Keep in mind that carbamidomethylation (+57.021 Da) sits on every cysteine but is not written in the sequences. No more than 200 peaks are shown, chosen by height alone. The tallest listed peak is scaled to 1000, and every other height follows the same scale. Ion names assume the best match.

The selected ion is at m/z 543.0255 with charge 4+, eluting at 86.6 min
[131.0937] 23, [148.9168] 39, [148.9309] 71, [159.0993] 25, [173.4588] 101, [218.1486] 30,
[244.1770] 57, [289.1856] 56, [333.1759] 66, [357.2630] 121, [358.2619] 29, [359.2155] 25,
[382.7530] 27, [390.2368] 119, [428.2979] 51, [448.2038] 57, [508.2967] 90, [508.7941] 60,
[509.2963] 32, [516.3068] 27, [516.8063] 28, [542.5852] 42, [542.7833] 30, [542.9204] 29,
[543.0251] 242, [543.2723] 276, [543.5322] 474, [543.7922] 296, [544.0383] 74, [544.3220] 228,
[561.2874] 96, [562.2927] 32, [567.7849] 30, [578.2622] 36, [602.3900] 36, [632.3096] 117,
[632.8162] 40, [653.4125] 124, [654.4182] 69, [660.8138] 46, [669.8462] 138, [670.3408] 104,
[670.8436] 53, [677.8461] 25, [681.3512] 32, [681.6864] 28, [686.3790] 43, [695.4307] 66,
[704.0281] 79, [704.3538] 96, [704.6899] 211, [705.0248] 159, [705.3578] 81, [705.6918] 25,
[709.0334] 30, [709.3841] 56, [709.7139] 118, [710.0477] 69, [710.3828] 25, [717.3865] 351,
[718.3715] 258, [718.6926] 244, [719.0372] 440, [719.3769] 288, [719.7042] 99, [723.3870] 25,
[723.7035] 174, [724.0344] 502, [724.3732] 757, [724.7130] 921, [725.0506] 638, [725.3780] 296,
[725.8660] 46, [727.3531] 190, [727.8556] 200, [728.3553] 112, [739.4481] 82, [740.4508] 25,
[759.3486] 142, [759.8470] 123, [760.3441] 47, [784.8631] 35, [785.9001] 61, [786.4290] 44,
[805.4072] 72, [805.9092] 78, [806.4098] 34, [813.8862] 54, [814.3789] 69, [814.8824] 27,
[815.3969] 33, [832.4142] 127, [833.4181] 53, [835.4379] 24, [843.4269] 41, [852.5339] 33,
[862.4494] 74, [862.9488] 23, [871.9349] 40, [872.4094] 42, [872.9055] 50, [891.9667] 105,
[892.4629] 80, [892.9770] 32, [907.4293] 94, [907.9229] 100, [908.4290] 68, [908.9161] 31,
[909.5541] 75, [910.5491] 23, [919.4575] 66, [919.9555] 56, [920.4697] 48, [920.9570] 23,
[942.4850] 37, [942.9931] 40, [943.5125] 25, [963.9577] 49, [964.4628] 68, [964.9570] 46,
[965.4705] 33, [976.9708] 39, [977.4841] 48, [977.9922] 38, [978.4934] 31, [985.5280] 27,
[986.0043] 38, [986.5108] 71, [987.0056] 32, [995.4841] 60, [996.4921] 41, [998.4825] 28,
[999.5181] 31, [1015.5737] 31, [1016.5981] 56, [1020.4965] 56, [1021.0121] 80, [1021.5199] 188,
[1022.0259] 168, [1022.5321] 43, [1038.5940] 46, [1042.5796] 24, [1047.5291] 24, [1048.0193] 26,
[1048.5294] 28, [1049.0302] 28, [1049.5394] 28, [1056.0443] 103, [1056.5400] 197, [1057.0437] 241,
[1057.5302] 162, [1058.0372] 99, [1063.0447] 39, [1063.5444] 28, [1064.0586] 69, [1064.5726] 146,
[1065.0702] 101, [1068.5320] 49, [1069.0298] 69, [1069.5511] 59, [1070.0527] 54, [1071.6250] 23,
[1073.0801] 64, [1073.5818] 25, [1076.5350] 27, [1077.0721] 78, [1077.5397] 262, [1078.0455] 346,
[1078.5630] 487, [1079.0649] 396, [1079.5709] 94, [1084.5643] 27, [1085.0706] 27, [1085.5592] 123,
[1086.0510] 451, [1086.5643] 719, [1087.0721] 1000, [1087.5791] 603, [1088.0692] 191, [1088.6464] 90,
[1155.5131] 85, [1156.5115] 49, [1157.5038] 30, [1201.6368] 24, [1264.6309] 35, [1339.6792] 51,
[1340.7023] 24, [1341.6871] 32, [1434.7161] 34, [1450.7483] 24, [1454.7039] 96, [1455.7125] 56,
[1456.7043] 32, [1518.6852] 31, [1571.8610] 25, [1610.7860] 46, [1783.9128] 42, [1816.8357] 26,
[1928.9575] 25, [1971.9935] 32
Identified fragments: 131.0937 z1, 218.1486 c2, 244.1770 z2, 333.1759 c3, 357.2630 z3, 428.2979 z4, 448.2038 c4, 508.2967 z10²⁺, 508.7941 z10²⁺ iso1, 509.2963 z10²⁺ iso2, 543.0251 precursor⁴⁺, 543.2723 precursor⁴⁺ iso1, 561.2874 c5, 562.2927 c5 iso1, 578.2622 c9²⁺, 653.4125 z7, 654.4182 z7+H, 669.8462 z12²⁺, 727.3531 z13²⁺, 727.8556 z13²⁺ iso1, 728.3553 z13²⁺ iso2, 759.3486 c12²⁺, 759.8470 c12²⁺ iso1, 760.3441 c12²⁺ iso2, 805.4072 z14²⁺, 805.9092 z14²⁺ iso1, 806.4098 z14²⁺ iso2, 832.4142 c7, 833.4181 c7 iso1, 907.4293 c16²⁺, 907.9229 c16²⁺ iso1, 908.4290 c16²⁺ iso2, 919.4575 z16²⁺, 919.9555 z16²⁺ iso1, 963.9577 c17²⁺, 964.4628 c17²⁺ iso1, 964.9570 c17²⁺ iso2, 976.9708 z17²⁺, 995.4841 c8, 996.4921 c8 iso1, 1015.5737 z10, 1020.4965 c18²⁺, 1155.5131 c9, 1156.5115 c9 iso1, 1339.6792 z12+H, 1454.7039 z13+H, 1455.7125 z13+H iso1, 1456.7043 z13+H iso2
Candidates, best first:
#1 SLDDLRDYCQPHAPGALLK | 0.99
Monoisotopic mass: 2168.0684 Da | Matched intensity: 18% | Bonds covered: 13 of 18

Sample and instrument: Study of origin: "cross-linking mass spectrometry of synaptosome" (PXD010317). The origin of the sample is Mus musculus. Synaptosomes/microsomes isolated by sucrose-gradient centrifugation, cross-linked with 1 mM DSSO, reduced, alkylated, Lys-C/trypsin digested, SCX fractionated; C18 reversed-phase LC on Orbitrap with CID-MS2-MS3-ETD-MS2 acquisition. Sample details: run type: fraction series; strain: C57BL/6; material: cerebellum; extract: synaptosome fraction; treatment: DSSO cross-linking; fraction: SCX fraction 17. The peptides come from proteins digested with trypsin. Measured on LTQ Orbitrap Elite (ETD).